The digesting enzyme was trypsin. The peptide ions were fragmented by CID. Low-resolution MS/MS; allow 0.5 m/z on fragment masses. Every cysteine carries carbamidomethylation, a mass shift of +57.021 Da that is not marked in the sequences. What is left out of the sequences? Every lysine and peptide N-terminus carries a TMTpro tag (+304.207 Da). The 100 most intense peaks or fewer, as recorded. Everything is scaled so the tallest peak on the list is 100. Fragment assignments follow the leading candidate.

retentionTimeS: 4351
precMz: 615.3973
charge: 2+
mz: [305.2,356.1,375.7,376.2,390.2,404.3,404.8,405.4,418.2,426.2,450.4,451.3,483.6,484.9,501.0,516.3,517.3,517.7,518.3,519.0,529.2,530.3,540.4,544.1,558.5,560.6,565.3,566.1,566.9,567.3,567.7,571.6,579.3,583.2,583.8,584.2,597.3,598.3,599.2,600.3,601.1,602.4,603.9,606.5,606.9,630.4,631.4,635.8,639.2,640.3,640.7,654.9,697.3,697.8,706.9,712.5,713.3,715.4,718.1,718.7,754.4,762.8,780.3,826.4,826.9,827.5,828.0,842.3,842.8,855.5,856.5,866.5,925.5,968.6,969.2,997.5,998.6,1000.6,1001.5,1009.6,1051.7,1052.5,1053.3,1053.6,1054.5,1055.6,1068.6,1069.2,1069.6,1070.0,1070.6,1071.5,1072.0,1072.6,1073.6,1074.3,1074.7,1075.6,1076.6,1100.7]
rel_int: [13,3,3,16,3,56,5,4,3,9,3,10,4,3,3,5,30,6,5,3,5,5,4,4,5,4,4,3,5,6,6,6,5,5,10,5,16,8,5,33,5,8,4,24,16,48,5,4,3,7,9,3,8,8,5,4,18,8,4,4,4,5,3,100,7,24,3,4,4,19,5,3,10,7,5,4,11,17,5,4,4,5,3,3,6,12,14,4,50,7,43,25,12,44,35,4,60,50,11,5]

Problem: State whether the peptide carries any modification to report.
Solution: The answer is no.

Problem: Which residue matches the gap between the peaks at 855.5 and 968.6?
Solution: The residue matching the gap of 113.1 is leucine or isoleucine (L/I), residue mass 113.1.

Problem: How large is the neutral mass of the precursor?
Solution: 1228.780 Da, i.e. (m/z − 1.00728) × 2.

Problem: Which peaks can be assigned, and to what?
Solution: [(376.2, "a1"), (404.3, "b1"), (517.3, "b2"), (600.3, "y5"), (601.1, "y5 isotope"), (602.4, "a3"), (606.5, "p-H2O++"), (630.4, "b3"), (631.4, "b3 isotope"), (713.3, "y6"), (826.4, "y7"), (855.5, "b5"), (856.5, "b5 isotope"), (968.6, "b6"), (1055.6, "b7")]

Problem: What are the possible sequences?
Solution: VILPQLSR 98%

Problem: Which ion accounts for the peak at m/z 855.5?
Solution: What appears at m/z 855.5 is b5, namely the first 5 residues (VILPQ), charge 1+.

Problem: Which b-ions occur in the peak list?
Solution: b1, b2, b3, b5, b6 and b7.